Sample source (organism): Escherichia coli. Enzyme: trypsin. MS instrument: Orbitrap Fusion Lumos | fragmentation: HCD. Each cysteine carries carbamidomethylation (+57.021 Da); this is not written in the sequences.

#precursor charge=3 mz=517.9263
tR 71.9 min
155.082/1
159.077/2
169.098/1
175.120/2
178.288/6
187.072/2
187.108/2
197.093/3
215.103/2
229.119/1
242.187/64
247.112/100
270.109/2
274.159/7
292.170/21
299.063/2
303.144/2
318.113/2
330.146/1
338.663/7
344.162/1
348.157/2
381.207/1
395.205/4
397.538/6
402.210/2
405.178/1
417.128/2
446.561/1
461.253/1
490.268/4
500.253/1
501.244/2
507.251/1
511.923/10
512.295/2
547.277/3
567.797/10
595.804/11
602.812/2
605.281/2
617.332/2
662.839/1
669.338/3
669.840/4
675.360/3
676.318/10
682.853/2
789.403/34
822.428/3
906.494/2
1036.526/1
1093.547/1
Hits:
1. E[Methyl]AFPGDVFYLHSR	40%
2. something unlisted	60%
Precursor neutral mass: 1550.757 Da
Peak identities:
| m/z | ion |
|---|---|
| 175.120 | y1 |
| 187.108 | a2 |
| 197.093 | b2-H2O |
| 215.103 | b2 |
| 344.162 | b3-H2O |
| 397.538 | y10+++ |
| 446.561 | y11+++ |
| 461.253 | y7++ |
| 511.923 | precursor-H2O+++ |
| 512.295 | y4 |
| 547.277 | y9++ |
| 595.804 | y10++ |
| 669.338 | y11++ |
| 669.840 | y11++ iso1 |
| 675.360 | y5 |
| 822.428 | y6 |
| 1036.526 | y8 |
| 1093.547 | y9 |